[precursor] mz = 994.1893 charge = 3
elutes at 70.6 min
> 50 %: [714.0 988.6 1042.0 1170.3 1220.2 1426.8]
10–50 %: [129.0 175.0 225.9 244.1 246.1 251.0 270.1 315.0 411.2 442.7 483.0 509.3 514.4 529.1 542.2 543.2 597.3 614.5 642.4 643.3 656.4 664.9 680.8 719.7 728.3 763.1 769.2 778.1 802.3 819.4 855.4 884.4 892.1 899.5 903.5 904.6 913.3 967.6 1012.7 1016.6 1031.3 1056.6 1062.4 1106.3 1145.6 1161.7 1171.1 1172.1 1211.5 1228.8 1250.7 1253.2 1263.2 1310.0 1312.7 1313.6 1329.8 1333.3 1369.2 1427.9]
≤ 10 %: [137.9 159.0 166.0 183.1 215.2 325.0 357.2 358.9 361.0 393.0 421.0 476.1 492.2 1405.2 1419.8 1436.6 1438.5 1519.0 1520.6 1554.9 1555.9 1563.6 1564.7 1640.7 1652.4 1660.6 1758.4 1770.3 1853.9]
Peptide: KDIWVQEPESKDVPALEITHTFLER, probability 99%
PTMs: none
Elemental formula: C135H210N34O42
Calculated monoisotopic mass: 2979.5342 Da
Mass error: +4.0 ppm
Intensity explained: 45%
Cleavages seen: 14 of 24
Organism: Mus musculus
Measured neutral mass: 2979.546 Da
Marked peaks:
- W immonium, 159.0
- y1, 175.0
- b2, 244.1
- b3, 357.2
- y13+++ or y8++, 509.3
- b4, 543.2
- b5, 642.4
- y12++, 714.0
- b12++, 728.3
- b13++, 778.1
- y6, 802.3
- b7, 899.5
- y7, 903.5
- y23+++, 913.3
- prec-H2O+++, 988.6
- y8, 1016.6
- y18++, 1042.0
- y19++, 1106.3
- y9, 1145.6
- y20++, 1170.3
- y22++, 1312.7
- y11, 1329.8
- y23++, 1369.2
- y12 or y24++, 1426.8
- b13, 1554.9

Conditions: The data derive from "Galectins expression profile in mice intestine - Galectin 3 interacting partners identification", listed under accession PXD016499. Origin (species): Mus musculus. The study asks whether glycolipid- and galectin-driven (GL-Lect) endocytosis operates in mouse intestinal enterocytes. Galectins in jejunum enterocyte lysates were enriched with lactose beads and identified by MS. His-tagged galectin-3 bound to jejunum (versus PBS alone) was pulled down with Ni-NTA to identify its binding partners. Recorded for this sample: strain: C57BL/6; material: jejunum enterocytes. Digestion was done with trypsin. MS/MS fragmentation: HCD. Fragment m/z values are accurate only to about 0.5.